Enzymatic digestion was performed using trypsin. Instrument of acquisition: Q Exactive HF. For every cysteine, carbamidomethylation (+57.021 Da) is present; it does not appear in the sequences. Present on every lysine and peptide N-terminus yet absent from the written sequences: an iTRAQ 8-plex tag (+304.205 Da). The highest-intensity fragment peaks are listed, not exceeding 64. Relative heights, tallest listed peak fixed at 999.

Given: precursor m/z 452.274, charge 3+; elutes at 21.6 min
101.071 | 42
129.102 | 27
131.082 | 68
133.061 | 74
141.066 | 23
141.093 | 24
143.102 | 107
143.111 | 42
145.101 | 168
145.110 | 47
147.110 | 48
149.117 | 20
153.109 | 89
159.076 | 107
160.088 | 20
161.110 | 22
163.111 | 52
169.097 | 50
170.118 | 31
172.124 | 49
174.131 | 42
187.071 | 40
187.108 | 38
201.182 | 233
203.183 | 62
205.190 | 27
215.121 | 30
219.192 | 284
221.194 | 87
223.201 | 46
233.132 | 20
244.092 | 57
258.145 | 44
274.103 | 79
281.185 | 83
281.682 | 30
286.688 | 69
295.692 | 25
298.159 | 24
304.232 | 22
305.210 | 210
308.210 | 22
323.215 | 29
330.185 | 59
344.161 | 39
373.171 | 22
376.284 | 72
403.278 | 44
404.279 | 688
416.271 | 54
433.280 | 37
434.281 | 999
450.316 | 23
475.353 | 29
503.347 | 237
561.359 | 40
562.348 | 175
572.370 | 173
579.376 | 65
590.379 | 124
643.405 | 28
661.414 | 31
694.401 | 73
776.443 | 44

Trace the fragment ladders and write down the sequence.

The precursor m/z of 452.274 at charge 3+ translates to a neutral mass of 1353.800 Da.

b series, N-terminal end first, starting from the mass of a proton (1.007):
b1 404.279: +403.272 = V with the terminal +304.21
b2 503.347: +99.068 = V
b3 590.379: +87.032 = S
b4 661.414: +71.035 = A
b5 776.443: +115.029 = D
From the end of the b ladder to the whole peptide (MH+, less water): 560.35 = a gap that fits K(+304.21) + Q (order open)

These steps get as far as VVSAD[560.35], leaving the gaps open.

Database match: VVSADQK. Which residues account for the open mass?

QK(itraq8) accounts for the 560.35 gap (calc. 560.359).
The peptide's calculated mass is 1353.808 Da.

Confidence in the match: 99%
Fragment annotation: immonium Q 101.071, internal VSA 258.145, internal SAD 274.103, whole tag 305.210, internal VSAD 373.171, a(1)+ 376.284, b(1)+ 404.279, a(2)+ 475.353, b(2)+ 503.347, y(2)-H2O+ 561.359, y(2)-NH3+ 562.348, b(3)-H2O+ 572.370, y(2)+ 579.376, b(3)+ 590.379, b(4)-H2O+ 643.405, b(4)+ 661.414, y(3)+ 694.401, b(5)+ 776.443